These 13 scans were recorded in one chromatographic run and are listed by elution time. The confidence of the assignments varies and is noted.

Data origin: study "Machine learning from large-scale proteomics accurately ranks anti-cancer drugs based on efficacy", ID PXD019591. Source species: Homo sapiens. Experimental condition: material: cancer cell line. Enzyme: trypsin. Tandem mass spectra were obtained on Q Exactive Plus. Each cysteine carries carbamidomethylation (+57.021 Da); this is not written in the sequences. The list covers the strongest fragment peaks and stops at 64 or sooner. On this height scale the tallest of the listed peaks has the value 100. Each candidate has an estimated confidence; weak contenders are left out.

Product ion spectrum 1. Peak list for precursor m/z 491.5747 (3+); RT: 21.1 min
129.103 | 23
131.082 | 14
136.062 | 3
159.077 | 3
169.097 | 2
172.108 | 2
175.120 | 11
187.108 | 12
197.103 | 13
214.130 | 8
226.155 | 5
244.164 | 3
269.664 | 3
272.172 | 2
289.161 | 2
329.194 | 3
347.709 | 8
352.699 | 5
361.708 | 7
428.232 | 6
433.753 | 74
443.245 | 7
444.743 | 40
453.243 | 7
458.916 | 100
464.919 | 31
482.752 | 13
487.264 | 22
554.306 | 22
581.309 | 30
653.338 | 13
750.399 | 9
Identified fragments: y_1 +R at 175.12 | y_3 +GG at 289.16 | y_5 +PT at 487.26 | b_2 +GR at 214.13 | b_5 2+ +PAR at 269.66 | b_7 2+ +PS at 361.71 | y_7-H3PO4 at 653.34 | y_12-H3PO4 2+ at 581.31 | b_2-NH3 at 197.10 | b_7-H2O 2+ at 352.70 | b_9-H3PO4 2+ at 444.74 | precursor-H3PO4 3+ at 458.92 | TG-CO internal at 131.08 | TG internal at 159.08 | PA internal at 169.10
Proposed sequence: GRPARPSPS(ph)PTGGR
Reliability: 85%
Modifications: phosphorylation on S9
Source protein: Centrosomal protein CCDC61 (CCDC61, Q9Y6R9)
Organism: Homo sapiens

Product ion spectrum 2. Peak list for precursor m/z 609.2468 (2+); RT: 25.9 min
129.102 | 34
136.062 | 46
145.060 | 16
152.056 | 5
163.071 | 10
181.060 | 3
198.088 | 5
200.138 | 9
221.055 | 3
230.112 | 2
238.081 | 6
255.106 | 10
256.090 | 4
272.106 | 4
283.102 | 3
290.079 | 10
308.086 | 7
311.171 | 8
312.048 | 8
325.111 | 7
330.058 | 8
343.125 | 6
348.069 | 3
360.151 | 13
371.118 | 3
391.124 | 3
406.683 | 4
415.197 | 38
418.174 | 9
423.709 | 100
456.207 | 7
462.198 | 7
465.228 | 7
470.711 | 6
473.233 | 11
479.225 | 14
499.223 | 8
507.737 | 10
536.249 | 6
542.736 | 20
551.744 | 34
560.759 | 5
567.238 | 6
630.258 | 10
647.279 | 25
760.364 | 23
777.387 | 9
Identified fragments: y_2 +GS at 163.07 | b_3 +KCE at 418.17 | b_5 +TQ at 647.28 | b_6 +L at 760.36 | y_2-H2O at 145.06 | y_4-H3PO4 at 360.15 | y_5-H3PO4 at 473.23 | b_2-NH3 at 272.11 | b_5-NH3 at 630.26 | b_7-H3PO4 2+ at 415.20 | b_8-H3PO4 2+ at 479.23 | b_9-H3PO4 2+ at 507.74
Proposed sequence: KCETQLS(ph)QGS
Reliability: 99%
Modifications: phosphorylation on S7
Source protein: Dedicator of cytokinesis protein 8 (DOCK8, Q8NF50)
Organism: Homo sapiens

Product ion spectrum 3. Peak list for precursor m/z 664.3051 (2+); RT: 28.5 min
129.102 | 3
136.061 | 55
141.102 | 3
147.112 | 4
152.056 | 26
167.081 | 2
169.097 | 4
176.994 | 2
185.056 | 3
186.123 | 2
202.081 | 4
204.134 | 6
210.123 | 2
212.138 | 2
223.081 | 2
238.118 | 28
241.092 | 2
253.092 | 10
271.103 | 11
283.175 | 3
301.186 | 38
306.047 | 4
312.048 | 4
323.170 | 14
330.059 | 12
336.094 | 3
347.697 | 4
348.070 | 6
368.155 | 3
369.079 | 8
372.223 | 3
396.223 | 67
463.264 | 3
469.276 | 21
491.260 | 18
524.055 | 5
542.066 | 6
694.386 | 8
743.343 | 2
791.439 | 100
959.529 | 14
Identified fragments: y_1 +K at 147.11 | y_2 +G at 204.13 | y_3 +P at 301.19 | y_4 +A at 372.22 | y_5 +P at 469.28 | y_7 +PQ at 694.39 | y_7 2+ at 347.70 | y_8 +P at 791.44 | y_8 2+ at 396.22 | y_10 +PA at 959.53 | b_2 +NS at 202.08 | b_3 +S(ph) at 369.08 | y_1-H2O at 129.10 | y_2-H2O at 186.12 | y_3-H2O at 283.18 | b_2-NH3 at 185.06 | b_3-H3PO4 at 271.10 | b_4-H3PO4 at 368.16 | PA-CO internal at 141.10 | PA internal at 169.10 | PPQ internal at 323.17 | S(ph)PA internal at 336.09 | PAPPQ internal at 491.26
Proposed sequence: NSS(ph)PAPPQPAPGK
Reliability: 98%
Modifications: phosphorylation on S3
Source protein: Cyclin-dependent kinase 12 (CDK12, Q9NYV4)
Organism: Homo sapiens

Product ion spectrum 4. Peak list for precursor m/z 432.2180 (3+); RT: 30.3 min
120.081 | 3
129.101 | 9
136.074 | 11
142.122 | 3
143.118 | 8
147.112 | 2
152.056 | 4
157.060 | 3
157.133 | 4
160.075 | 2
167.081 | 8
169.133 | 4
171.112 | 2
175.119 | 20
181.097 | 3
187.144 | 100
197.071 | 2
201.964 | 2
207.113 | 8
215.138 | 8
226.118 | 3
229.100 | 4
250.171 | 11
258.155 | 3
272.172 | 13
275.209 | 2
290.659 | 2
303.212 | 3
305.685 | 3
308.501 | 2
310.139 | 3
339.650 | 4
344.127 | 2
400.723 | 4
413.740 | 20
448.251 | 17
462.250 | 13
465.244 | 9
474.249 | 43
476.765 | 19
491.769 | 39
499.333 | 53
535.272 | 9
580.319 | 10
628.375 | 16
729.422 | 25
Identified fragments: y_1 +R at 175.12 | y_2 +K at 303.21 | y_4 +PV at 499.33 | y_4 2+ at 250.17 | y_5 +E at 628.38 | y_6 +T at 729.42 | y_7 2+ +P at 413.74 | b_2 +TL at 215.14 | y_5-H2O 2+ at 305.69 | y_8-H3PO4 2+ at 448.25 | y_9-H3PO4 2+ at 491.77 | a_2 at 187.14
Proposed sequence: TLSS(ph)PTEPVKR
Reliability: 95%
Modifications: phosphorylation on S4
Source protein: Proteasome subunit beta type-10 (PSMB10, P40306)
Organism: Homo sapiens

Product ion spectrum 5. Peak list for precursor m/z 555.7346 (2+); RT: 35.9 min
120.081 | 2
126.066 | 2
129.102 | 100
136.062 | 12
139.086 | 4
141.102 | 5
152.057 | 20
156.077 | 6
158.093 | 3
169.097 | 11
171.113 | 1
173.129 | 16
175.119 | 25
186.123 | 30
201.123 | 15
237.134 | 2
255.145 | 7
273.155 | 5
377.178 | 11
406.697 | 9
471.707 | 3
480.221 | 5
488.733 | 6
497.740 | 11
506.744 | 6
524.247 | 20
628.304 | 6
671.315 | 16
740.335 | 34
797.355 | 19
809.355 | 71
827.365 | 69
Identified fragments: y_1 +R at 175.12 | y_3 +SD at 377.18 | y_4 +F at 524.25 | y_5 +F at 671.32 | b_2 +GK at 186.12 | b_3 +S at 273.16 | y_1-NH3 at 158.09 | y_6-H3PO4 at 740.34 | y_7-H3PO4 at 827.37 | b_2-NH3 at 169.10 | b_3-H2O at 255.15 | precursor-H3PO4 2+ at 506.74 | imm(F) at 120.08
Proposed sequence: GKSS(ph)FFSDR
Reliability: 98%
Modifications: phosphorylation on S4
Source protein: ATP-dependent RNA helicase DDX3X (DDX3X, O00571)
Organism: Homo sapiens

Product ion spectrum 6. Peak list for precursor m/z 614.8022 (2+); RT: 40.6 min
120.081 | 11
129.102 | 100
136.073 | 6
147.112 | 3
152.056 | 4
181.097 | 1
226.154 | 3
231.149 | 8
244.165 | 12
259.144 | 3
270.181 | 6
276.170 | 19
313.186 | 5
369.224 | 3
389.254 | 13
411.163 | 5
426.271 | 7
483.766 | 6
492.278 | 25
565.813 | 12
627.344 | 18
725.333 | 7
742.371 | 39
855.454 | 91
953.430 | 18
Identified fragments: y_1 +K at 147.11 | y_2 +P at 244.17 | y_3 +S(ph) at 411.16 | y_8 at 953.43 | b_2 +FK at 276.17 | b_3 +I at 389.25 | y_1-H2O at 129.10 | y_2-H2O at 226.15 | y_3-H3PO4 at 313.19 | y_4-H3PO4 at 426.27 | y_6-H3PO4 at 627.34 | y_7-H3PO4 at 742.37 | y_8-H3PO4 at 855.45 | y_9-H3PO4 2+ at 492.28 | b_2-NH3 at 259.14 | precursor-H3PO4 2+ at 565.81 | imm(F) at 120.08
Proposed sequence: FKIDSNIS(ph)PK
Reliability: 99%
Modifications: phosphorylation on S8
Source protein: ESF1 homolog (ESF1, Q9H501)
Organism: Homo sapiens

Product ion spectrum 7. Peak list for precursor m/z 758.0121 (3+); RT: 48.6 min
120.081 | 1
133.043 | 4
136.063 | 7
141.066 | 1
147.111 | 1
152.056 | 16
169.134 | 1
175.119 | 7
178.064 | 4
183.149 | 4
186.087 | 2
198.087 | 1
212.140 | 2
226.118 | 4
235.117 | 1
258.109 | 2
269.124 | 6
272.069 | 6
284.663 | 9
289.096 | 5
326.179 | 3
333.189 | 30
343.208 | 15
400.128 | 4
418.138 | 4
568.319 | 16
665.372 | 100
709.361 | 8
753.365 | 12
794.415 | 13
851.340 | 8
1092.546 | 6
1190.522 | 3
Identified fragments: y_1 +R at 175.12 | y_3 +PA at 343.21 | y_5 +PQ at 568.32 | y_5 2+ at 284.66 | y_6 +P at 665.37 | y_6 2+ at 333.19 | y_7 +E at 794.42 | b_2 +AN at 186.09 | b_7 at 851.34 | b_10 +PIE at 1190.52 | y_3-NH3 at 326.18 | b_3-H2O at 269.12 | b_7-H3PO4 at 753.37 | b_10-H3PO4 at 1092.55 | PQ internal at 226.12 | QE internal at 258.11 | CQ internal at 289.10 | ECQ-H2O internal at 400.13 | ECQ internal at 418.14 | imm(F) at 120.08 | imm(C(cam)) at 133.04
Proposed sequence: ANTLS(ph)HFPIECQEPPQPAR
Reliability: 50%
Competing matches: ANT(ph)LSHFPIECQEPPQPAR (40%)
Source protein: TBC1 domain family member 1 (TBC1D1, Q86TI0)
Organism: Homo sapiens

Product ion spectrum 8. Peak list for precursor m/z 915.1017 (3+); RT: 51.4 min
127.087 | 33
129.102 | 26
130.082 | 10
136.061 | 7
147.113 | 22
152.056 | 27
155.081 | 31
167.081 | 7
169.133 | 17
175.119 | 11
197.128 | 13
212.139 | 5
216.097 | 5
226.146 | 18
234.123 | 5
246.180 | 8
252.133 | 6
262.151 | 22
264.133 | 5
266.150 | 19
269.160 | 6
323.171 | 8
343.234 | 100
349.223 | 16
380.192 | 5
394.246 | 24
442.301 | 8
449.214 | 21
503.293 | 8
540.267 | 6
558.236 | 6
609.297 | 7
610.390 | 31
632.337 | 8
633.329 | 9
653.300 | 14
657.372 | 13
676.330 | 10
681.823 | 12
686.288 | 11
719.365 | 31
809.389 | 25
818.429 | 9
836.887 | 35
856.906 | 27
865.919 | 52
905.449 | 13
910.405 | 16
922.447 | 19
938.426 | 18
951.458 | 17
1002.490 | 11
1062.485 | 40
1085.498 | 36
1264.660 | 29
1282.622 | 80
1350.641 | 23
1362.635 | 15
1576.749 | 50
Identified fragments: y_1 +K at 147.11 | y_2 +V at 246.18 | y_3 +P at 343.23 | y_4 +V at 442.30 | y_6 +PA at 610.39 | y_12 at 1362.64 | y_12 2+ at 681.82 | b_4 at 394.25 | b_9 at 951.46 | b_10 2+ +Q at 540.27 | y_1-H2O at 129.10 | y_7-H2O 2+ at 380.19 | y_12-H3PO4 at 1264.66 | b_7-H3PO4 at 657.37 | PPA internal at 266.15 | PPS(ph)PVQ internal at 686.29
Proposed sequence: KPPAPPS(ph)PVQSQSPSTNWS(ph)PAVPVK
Reliability: 70%
Competing matches: KPPAPPS(ph)PVQSQSPST(ph)NWSPAVPVK (10%); KPPAPPS(ph)PVQSQSPS(ph)TNWSPAVPVK (5%)
Source protein: Serine/arginine repetitive matrix protein 1 (SRRM1, Q8IYB3)
Organism: Homo sapiens

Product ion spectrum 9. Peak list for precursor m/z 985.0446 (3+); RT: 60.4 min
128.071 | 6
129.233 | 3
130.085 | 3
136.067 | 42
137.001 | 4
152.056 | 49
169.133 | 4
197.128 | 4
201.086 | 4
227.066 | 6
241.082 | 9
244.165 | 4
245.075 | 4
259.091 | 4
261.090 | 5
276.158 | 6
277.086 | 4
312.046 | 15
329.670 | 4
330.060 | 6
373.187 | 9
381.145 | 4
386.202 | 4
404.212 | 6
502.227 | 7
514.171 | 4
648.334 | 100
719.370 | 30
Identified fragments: y_2 +EK at 276.16 | y_3 +Q at 404.21 | y_5 +PF at 648.33 | y_6 +A at 719.37 | b_2 +EM at 261.09 | y_1-NH3 at 130.09 | y_3-H2O at 386.20 | EA internal at 201.09 | ED-H2O internal at 227.07 | EE-H2O internal at 241.08 | ED internal at 245.08 | EE internal at 259.09 | M(ox)E internal at 277.09 | PFQ internal at 373.19 | PFQE internal at 502.23
Proposed sequence: EMLM(ox)EDVGS(ph)EEEQEEEDEAPFQEK
Reliability: 40%
Competing matches: EM(ox)LMEDVGS(ph)EEEQEEEDEAPFQEK (20%)

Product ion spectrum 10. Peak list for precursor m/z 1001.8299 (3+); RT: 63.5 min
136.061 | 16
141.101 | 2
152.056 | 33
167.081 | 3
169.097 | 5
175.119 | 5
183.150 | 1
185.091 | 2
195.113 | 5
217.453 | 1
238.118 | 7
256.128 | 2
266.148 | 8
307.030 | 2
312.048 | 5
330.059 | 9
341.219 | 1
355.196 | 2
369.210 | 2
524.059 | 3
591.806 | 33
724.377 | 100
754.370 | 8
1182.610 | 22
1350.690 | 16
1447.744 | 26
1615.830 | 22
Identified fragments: y_1 +R at 175.12 | y_10 at 1182.61 | y_10 2+ at 591.81 | y_12 +PA at 1350.69 | y_13 +P at 1447.74 | y_13 2+ at 724.38 | y_15 +PA at 1615.83 | b_2 +SP at 185.09 | b_4 +LG at 355.20 | b_2-H2O at 167.08 | b_9-H3PO4 at 754.37 | AP-CO internal at 141.10 | AP internal at 169.10 | PP internal at 195.11 | APS-H2O internal at 238.12 | APS internal at 256.13 | PAP internal at 266.15 | PSAL internal at 369.21
Proposed sequence: SPLGSTAS(ph)APAPSALPAPPAPPVFHGMLER
Reliability: 30%
Competing matches: SPLGSTASAPAPS(ph)ALPAPPAPPVFHGMLER (25%); SPLGS(ph)TASAPAPSALPAPPAPPVFHGMLER (20%); SPLGST(ph)ASAPAPSALPAPPAPPVFHGMLER (10%)
Source protein: Histone-lysine N-methyltransferase SETDB1 (SETDB1, Q15047)
Organism: Homo sapiens

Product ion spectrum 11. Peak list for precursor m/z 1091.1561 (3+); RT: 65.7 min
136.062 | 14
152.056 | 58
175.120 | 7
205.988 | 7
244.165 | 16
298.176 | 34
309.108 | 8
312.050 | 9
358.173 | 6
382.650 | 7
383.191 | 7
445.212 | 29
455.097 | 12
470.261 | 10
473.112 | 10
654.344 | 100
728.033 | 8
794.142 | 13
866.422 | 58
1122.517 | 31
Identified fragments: y_2 +PK at 244.17 | y_4 +PE at 470.26 | y_6 +PS at 654.34 | y_8 +PD at 866.42 | b_3 +(ac)-AAL at 298.18 | b_4 +M(ox) at 445.21 | GLPD internal at 383.19
Proposed sequence: (ac)-AALM(ox)TPGTGAPPAPGDFSGEGS(ph)QGLPDPSPEPK
Reliability: 25%
Competing matches: (ac)-AALM(ox)T(ph)PGTGAPPAPGDFSGEGSQGLPDPSPEPK (20%); (ac)-AALM(ox)TPGTGAPPAPGDFS(ph)GEGSQGLPDPSPEPK (10%)

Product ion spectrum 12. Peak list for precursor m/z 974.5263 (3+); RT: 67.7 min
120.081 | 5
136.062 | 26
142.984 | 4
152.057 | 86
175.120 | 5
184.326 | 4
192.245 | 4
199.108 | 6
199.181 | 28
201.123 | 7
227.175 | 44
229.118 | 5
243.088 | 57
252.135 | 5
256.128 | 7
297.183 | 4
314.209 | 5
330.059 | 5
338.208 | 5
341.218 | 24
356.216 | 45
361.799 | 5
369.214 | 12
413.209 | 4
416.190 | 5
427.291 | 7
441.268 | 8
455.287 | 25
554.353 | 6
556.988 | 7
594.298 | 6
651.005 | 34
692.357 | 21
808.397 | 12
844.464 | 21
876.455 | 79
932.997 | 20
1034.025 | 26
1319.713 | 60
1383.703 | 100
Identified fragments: y_1 +R at 175.12 | y_7 at 808.40 | y_10 2+ +HLE at 594.30 | y_12 +PV at 1383.70 | y_12 2+ at 692.36 | y_16 2+ at 876.46 | y_17 2+ +I at 933.00 | y_19 2+ +SD at 1034.03 | b_2 +LL at 227.18 | b_3 +E at 356.22 | b_4 +V at 455.29 | b_5 +V at 554.35 | b_3-H2O at 338.21 | a_2 at 199.18 | a_4 at 427.29 | PT internal at 199.11 | VT internal at 201.12 | EV internal at 229.12 | PTG internal at 256.13 | IPTG internal at 369.21 | LEVV internal at 441.27
Proposed sequence: LLEVVTSISDIPTGIPVHLELASM(ox)TNR
Reliability: 90%
Modifications: oxidation on M24
Source protein: ADP-dependent glucokinase (ADPGK, Q9BRR6)
Organism: Homo sapiens

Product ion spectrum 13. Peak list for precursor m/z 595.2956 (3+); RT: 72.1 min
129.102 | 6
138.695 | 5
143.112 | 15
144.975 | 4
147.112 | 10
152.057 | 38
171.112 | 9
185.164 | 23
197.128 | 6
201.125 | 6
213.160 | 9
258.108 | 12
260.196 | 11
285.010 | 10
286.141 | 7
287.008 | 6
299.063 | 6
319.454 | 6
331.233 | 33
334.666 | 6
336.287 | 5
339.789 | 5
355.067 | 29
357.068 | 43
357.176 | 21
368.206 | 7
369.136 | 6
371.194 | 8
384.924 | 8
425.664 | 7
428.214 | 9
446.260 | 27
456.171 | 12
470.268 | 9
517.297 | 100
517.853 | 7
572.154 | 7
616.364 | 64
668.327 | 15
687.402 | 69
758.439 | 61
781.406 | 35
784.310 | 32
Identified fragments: y_1 +K at 147.11 | y_2 +L at 260.20 | y_3 +A at 331.23 | y_4 +D at 446.26 | y_5 +A at 517.30 | y_6 +V at 616.36 | y_7 +A at 687.40 | y_8 +A at 758.44 | b_2 +VL at 213.16 | b_7 at 784.31 | y_1-H2O at 129.10 | a_2 at 185.16 | AV internal at 171.11 | ADA internal at 258.11 | VAD internal at 286.14 | AVAD internal at 357.18 | EAAV internal at 371.19
Proposed sequence: VLS(ph)TSTDLEAAVADALK
Reliability: 40%
Competing matches: VLSTS(ph)TDLEAAVADALK (30%); VLST(ph)STDLEAAVADALK (20%); VLSTST(ph)DLEAAVADALK (10%)
Source protein: CLIP-associating protein 1 (CLASP1, Q7Z460)
Organism: Homo sapiens